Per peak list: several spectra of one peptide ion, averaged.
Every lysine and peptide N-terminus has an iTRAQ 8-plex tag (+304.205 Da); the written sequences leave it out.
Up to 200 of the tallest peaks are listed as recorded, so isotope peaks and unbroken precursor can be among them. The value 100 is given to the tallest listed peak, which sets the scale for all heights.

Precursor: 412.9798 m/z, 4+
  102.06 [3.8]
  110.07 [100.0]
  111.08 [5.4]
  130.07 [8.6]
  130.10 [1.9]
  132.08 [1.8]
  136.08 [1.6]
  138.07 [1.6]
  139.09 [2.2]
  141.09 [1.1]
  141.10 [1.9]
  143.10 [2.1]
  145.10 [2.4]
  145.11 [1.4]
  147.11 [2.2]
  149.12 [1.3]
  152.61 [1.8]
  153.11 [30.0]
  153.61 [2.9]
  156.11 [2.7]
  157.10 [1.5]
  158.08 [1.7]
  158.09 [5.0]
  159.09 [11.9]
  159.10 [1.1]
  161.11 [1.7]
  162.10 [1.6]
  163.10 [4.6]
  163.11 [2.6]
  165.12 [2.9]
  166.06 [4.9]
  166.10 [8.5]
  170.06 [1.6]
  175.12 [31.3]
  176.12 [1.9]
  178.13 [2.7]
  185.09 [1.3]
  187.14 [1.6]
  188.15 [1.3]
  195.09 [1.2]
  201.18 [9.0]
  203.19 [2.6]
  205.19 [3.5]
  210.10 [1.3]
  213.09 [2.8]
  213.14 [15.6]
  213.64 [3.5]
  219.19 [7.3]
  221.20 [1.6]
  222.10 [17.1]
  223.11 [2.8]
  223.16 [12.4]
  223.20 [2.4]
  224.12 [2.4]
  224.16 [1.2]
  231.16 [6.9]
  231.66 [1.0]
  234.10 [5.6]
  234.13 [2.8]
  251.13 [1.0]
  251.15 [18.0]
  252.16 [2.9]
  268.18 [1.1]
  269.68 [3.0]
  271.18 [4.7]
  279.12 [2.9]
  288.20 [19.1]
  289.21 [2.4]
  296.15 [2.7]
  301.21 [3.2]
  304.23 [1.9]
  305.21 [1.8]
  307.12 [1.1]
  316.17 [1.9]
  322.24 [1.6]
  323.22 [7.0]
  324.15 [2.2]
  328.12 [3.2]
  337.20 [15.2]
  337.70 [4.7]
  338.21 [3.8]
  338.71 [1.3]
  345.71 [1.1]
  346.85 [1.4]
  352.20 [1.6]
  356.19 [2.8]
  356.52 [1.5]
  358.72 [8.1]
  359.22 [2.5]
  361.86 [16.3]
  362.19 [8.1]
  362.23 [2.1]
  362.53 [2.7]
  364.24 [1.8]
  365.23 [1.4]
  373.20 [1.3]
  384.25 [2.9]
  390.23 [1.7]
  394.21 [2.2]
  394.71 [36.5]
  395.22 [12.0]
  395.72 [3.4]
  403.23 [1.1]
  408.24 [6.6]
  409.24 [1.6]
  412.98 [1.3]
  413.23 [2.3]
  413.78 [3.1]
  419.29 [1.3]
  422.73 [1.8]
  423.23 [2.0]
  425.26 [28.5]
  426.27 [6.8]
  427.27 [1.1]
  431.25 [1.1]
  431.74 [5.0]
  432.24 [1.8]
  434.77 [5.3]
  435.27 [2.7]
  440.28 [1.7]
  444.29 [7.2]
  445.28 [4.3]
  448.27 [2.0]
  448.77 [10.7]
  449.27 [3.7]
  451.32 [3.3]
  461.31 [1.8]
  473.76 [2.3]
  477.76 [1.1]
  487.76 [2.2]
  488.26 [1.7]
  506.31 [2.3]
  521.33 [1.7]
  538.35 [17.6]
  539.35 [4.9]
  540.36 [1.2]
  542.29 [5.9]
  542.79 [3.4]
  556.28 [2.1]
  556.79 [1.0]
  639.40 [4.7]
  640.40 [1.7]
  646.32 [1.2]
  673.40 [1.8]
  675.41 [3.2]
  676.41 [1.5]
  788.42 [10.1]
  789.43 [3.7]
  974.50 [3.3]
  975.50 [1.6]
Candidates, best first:
1) RPDDWHLHLR - 99%
Theoretical neutral mass: 1647.8901 Da | Share of listed intensity explained: 58% | Source protein: Dihydroorotase (pyrC, P05020) | Position in protein: 12-21 | Species: Escherichia coli
Identified fragments:
imm H	110.07
imm H 13C	111.08
y1-17	158.09
imm W	159.09
y1	175.12
y1 13C	176.12
int PD-28	185.09
int PD	213.09
y3^2	213.14
y3^2 13C	213.64
int HL-28	223.16
int HL-28 13C	224.16
b1^2	231.16
b1^2 13C	231.66
int HL	251.15
int HL 13C	252.16
y4^2	269.68
y2-17	271.18
y2	288.20
y2 13C	289.21
int WH-28	296.15
whole tag	305.21
int WH	324.15
int PDD	328.12
b3^2	337.20
b3^2 13C	337.70
b3^2 13C2	338.21
b3^2 13C3	338.71
int LHL	364.24
b4^2	394.71
b4^2 13C	395.22
b4^2 13C2	395.72
y3-17	408.24
y3-17 13C	409.24
precursor^4	412.98
precursor^4 13C	413.23
y6-17^2	422.73
y3	425.26
y3 13C	426.27
y3 13C2	427.27
y6^2	431.25
b1	461.31
b5^2	487.76
b5^2 13C	488.26
y4-17	521.33
y4	538.35
y4 13C	539.35
y4 13C2	540.36
b6^2	556.28
b6^2 13C	556.79
b3	673.40
y5	675.41
y5 13C	676.41
b4	788.42
b4 13C	789.43
b5	974.50
b5 13C	975.50

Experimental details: Taxonomy: Escherichia coli. How were the ions fragmented? By HCD.